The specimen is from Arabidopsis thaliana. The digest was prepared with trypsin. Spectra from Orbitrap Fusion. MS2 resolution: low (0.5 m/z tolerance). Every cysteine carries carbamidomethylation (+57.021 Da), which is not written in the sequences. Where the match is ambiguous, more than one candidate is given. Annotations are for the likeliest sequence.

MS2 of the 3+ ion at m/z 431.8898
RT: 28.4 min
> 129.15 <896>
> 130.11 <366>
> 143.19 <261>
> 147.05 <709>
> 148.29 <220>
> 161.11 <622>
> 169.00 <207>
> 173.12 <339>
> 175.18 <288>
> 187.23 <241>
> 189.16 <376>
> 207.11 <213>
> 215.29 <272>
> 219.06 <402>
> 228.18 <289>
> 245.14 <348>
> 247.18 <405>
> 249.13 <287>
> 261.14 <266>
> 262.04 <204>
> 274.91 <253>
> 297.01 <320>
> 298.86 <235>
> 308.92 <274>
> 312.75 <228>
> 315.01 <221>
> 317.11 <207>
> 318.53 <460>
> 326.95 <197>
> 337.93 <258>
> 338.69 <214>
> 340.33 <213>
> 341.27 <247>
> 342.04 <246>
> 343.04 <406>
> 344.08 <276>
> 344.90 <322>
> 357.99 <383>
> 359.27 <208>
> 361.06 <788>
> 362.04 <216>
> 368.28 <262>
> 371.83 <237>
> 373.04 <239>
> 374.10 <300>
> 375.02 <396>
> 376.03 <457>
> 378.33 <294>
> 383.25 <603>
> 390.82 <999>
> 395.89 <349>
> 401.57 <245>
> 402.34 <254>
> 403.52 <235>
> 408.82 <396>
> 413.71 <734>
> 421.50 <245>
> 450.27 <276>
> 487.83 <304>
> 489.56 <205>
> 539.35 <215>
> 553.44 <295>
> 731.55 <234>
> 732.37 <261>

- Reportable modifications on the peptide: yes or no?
  Nope.

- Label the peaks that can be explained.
  y1-H2O	129.15
y1	147.05
a2	161.11
b2	189.16
y3	374.10
b10^3+	383.25
y8^2+	487.83
y9^2+	553.44

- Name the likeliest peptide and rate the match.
  GMMDELKDVKK (prob. 0.99)